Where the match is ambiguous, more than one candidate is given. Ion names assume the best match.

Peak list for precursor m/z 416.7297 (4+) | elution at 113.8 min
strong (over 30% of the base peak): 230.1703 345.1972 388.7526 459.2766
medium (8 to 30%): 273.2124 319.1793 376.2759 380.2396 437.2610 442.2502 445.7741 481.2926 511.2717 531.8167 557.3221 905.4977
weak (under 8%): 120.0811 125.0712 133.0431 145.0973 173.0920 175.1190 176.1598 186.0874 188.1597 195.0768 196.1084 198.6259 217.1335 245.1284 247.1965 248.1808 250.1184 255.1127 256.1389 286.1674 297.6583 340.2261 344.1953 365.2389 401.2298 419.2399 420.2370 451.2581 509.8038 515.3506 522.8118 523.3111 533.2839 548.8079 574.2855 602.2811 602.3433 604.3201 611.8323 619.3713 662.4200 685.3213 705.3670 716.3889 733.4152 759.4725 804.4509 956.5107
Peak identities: 376.2759 [y_1]; 340.2261 [y_3++]; 388.7526 [y_4++]; 445.7741 [y_5++]; 481.2926 [y_6++]; 531.8167 [y_7++]; 611.8323 [y_8++]; 345.1972 [b_1]; 442.2502 [b_2]; 602.2811 [b_3]; 515.3506 [y_2-NH3]; 662.4200 [y_3-NH3]; 759.4725 [y_4-NH3]; 380.2396 [y_4-NH3++]; 437.2610 [y_5-NH3++]; 522.8118 [y_7-H2O++]; 685.3213 [b_4-H2O]; 574.2855 [a_3]; 145.0973 [TA-CO internal]; 173.0920 [TA internal]; 186.0874 [AN internal]; 217.1335 [PF-CO internal]; 245.1284 [PF internal]; 401.2298 [PFR internal]; 120.0811 [F immonium]; 133.0431 [C(cam) immonium]; 230.1703 [cleaved tag]
Match: [TMT6plex]-DPC[Carbamidomethyl]TANPFRK[TMT6plex] (confidence 99%)
Theoretical neutral mass: 1662.8918 Da; Cleavages seen: 8 of 9; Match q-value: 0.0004; Order not fixed by the main ion series: F8-R9

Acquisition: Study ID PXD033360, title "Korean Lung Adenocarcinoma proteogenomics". organism=Homo sapiens. Experimental condition: material: lung tissue; clinical group: never-smoker lung adenocarcinoma without EGFR or ALK alteration; extract: tryptic peptides, high-pH reversed-phase fraction, global proteome; fraction: 11. Digestion of the proteins employed trypsin. Instrument: Q Exactive; fragmentation: HCD.